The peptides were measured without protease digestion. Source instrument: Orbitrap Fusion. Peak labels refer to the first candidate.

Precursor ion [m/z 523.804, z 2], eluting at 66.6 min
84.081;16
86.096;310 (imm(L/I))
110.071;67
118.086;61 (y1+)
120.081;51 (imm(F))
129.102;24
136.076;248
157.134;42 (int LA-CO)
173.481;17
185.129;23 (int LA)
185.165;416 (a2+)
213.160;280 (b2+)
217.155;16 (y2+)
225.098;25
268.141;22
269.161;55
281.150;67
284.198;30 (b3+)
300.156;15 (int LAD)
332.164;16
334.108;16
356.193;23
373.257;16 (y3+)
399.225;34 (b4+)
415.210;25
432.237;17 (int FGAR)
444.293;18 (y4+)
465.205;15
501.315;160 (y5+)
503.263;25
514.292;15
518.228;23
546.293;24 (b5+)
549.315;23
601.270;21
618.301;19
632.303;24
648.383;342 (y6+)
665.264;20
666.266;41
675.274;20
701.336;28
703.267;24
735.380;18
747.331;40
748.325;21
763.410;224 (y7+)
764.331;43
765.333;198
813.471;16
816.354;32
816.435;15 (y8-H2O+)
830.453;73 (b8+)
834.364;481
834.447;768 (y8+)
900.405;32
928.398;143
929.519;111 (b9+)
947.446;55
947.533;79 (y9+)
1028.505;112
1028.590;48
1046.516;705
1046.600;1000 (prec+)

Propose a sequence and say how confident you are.
1) VLADFGARVV (prob. 0.99)
Probably mixed in: VLSDEFSHL [z=2] - y2+ 269.16, y3+ 356.19, y4+ 503.26, y5+ 632.30, y6+ 747.33, y7+ 834.36, y8+ 947.45